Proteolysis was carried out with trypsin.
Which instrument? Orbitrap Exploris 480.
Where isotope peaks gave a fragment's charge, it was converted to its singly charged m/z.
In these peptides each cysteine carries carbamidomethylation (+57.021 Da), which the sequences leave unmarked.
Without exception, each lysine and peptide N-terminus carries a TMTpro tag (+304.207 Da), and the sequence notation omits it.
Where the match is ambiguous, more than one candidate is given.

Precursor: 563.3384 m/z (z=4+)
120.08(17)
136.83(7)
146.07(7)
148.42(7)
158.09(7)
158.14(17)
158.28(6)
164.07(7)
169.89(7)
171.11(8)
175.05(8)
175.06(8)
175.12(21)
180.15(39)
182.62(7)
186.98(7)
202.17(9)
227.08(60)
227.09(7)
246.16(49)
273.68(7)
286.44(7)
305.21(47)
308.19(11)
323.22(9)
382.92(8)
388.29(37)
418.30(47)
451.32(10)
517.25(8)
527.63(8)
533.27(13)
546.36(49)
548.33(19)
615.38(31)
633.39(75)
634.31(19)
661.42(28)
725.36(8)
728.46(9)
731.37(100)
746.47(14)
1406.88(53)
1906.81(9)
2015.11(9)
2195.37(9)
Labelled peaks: y1 +R (175.12); y2 +A (246.16); y5 +ATD (533.27); y6 +T (634.31); y7 +P (731.37); b1 +I (418.30); b2 +Q (546.36); b3 +S (633.39); b4 +I (746.47); b7 +LDK (1406.88); y1-NH3 (158.09); b3-H2O (615.38); b4-H2O (728.46); int. DK (548.33); int. LDK (661.42); intact tag (305.21)
Best candidate: IQSILDKLPTATDAR [0.99]
Elemental formula: C87[13C]14H174N22[15N]4O30
Monoisotopic mass: 2249.3240 Da
Bonds covered: 10 of 14
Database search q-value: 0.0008
Precursor neutral mass: 2249.324 Da
Order not fixed by the main ion series: L5-K7, A11-D13